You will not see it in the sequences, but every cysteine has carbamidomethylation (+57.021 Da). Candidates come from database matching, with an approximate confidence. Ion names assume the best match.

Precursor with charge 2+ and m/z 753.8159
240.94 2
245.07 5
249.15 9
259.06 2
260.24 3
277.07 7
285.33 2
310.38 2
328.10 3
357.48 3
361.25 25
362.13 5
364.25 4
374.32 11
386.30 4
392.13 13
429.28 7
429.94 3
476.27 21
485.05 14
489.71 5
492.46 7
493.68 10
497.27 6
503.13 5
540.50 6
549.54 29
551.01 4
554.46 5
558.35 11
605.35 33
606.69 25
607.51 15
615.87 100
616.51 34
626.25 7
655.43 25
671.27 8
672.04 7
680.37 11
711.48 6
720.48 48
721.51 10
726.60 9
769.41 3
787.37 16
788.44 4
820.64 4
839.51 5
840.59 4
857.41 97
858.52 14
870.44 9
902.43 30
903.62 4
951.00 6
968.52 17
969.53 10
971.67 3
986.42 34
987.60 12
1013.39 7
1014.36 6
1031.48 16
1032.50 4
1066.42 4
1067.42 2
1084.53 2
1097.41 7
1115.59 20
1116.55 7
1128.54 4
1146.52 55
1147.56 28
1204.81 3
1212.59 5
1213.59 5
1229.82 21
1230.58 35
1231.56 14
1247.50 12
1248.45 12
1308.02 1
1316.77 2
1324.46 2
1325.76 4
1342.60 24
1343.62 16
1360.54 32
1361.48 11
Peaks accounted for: y(2) at 260.24 | y(3) at 361.25 | y(4) at 476.27 | y(5) at 605.35 | y(6) at 720.48 | y(7) at 857.41 | y(7)++ at 429.28 | y(8) at 986.42 | y(9) at 1115.59 | y(9)++ at 558.35 | y(10) at 1230.58 | y(10)++ at 615.87 | y(11)++ at 680.37 | b(2) at 277.07 | b(3) at 392.13 | b(6) at 787.37 | b(7) at 902.43 | b(8) at 1031.48 | b(9) at 1146.52 | b(10) at 1247.50 | b(11) at 1360.54 | y(7)-H2O at 839.51 | y(8)-H2O at 968.52 | y(9)-H2O at 1097.41 | y(9)-H2O++ at 549.54 | y(10)-H2O at 1212.59 | y(10)-NH3 at 1213.59 | b(2)-H2O at 259.06 | b(3)-H2O at 374.32 | b(4)-H2O at 503.13 | b(6)-H2O at 769.41 | b(8)-H2O at 1013.39 | b(9)-H2O at 1128.54 | a(2) at 249.15 | a(3) at 364.25 | b(11)-H2O or y(11)-NH3 at 1342.60 | y(3) isotope at 362.13 | y(6) isotope at 721.51 | b(6) isotope at 788.44 | y(7) isotope at 858.52 | b(7) isotope at 903.62 | y(8)-H2O isotope at 969.53 | y(8) isotope at 987.60 | b(8) isotope at 1032.50 | y(9) isotope at 1116.55 | b(9) isotope at 1147.56 | y(10) isotope at 1231.56 | b(11) isotope at 1361.48
Top candidate: FEDEEHDEDTIK
Confidence: very high, 99%
Modifications: none | Molecular formula: C63H91N15O28 | Intensity explained: 74% | Bond coverage: 11 of 11 | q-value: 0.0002 | Protein match: Polyribonucleotide nucleotidyltransferase (pnp, P50849) | Position in protein: 281-292 | Measured neutral mass: 1505.617 Da | Order not fixed by the main ion series: none

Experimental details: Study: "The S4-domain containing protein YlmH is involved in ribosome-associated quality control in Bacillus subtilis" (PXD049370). Sample organism: Bacillus subtilis subsp. subtilis str. 168. Recorded for this sample: strain: 168; material: cells; medium: LB; extract: anti-FLAG affinity pull-down, in-gel tryptic digest. Digestion was done with trypsin. Data were collected on Q Exactive Plus. Fragment m/z values are accurate only to about 0.5.